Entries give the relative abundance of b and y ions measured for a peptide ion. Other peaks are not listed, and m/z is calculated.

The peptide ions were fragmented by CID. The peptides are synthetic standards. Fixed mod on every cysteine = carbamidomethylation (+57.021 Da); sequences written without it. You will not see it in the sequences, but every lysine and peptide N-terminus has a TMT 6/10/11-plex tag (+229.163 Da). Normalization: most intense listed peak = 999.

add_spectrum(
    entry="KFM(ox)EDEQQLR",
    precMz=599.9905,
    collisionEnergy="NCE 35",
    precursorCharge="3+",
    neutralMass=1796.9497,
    peak_list={175.119: (74, "y1+"), 288.203: (37, "y2+"), 294.218: (86, "b1++"), 367.752: (99, "b2++"), 416.262: (37, "y3+"), 441.270: (99, "b3++"), 505.791: (173, "b4++"), 532.737: (49, "y8++"), 544.320: (259, "y4+"), 563.304: (999, "b5++"), 587.428: (136, "b1+"), 627.826: (345, "b6++"), 673.363: (765, "y5+"), 691.855: (173, "b7++"), 734.497: (25, "b2+"), 755.884: (617, "b8++"), 788.390: (444, "y6+"), 812.426: (407, "b9++"), 917.432: (62, "y7+"), 1064.468: (25, "y8+"), 1211.536: (25, "y9+")}
)

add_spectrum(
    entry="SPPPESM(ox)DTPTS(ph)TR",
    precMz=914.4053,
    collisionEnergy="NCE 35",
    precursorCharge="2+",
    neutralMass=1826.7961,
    peak_list={276.167: (100, "y2+"), 317.202: (220, "b1+"), 414.255: (50, "b2+"), 429.174: (30, "y7++"), 443.165: (80, "y3+"), 502.691: (20, "y8++"), 511.308: (40, "b3+"), 544.213: (90, "y4+"), 546.207: (70, "y9++"), 608.361: (30, "b4+"), 610.729: (50, "y10++"), 641.265: (230, "y5+"), 659.255: (70, "y11++"), 707.781: (340, "y12++"), 737.403: (210, "b5+"), 742.313: (330, "y6+"), 756.308: (400, "y13++"), 824.435: (500, "b6+"), 857.340: (999, "y7+"), 971.471: (50, "b7+"), 1004.375: (50, "y8+"), 1086.497: (490, "b8+"), 1091.407: (50, "y9+"), 1187.545: (170, "b9+"), 1284.598: (20, "b10+"), 1317.503: (30, "y11+"), 1385.646: (30, "b11+"), 1414.556: (160, "y12+"), 1511.608: (240, "y13+")}
)

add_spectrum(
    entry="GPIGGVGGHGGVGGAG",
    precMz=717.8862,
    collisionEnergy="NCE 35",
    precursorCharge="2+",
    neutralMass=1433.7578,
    peak_list={287.192: (20, "b1+"), 360.188: (20, "y5+"), 417.209: (20, "y6+"), 469.726: (40, "y13++"), 474.231: (90, "y7+"), 481.274: (200, "b9++"), 497.328: (90, "b3+"), 509.785: (270, "b10++"), 538.296: (809, "b11++"), 554.350: (40, "b4+"), 574.794: (20, "y15++"), 587.830: (999, "b12++"), 611.371: (140, "b5+"), 616.341: (529, "b13++"), 644.852: (819, "b14++"), 668.311: (40, "y9+"), 680.370: (969, "b15++"), 710.440: (100, "b6+"), 725.333: (30, "y10+"), 767.461: (100, "b7+"), 824.483: (210, "b8+"), 881.422: (30, "y12+"), 938.444: (80, "y13+"), 961.542: (340, "b9+"), 1018.563: (90, "b10+"), 1075.585: (30, "b11+"), 1148.581: (30, "y15+")}
)

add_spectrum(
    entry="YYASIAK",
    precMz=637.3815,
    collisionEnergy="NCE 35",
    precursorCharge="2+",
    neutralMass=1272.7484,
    peak_list={359.737: (40, "y5++"), 376.276: (440, "y1+"), 393.234: (659, "b1+"), 441.268: (50, "y6++"), 447.313: (789, "y2+"), 556.297: (979, "b2+"), 560.397: (430, "y3+"), 627.334: (420, "b3+"), 647.429: (519, "y4+"), 714.366: (400, "b4+"), 718.466: (649, "y5+"), 827.450: (350, "b5+"), 881.529: (999, "y6+"), 898.487: (300, "b6+")}
)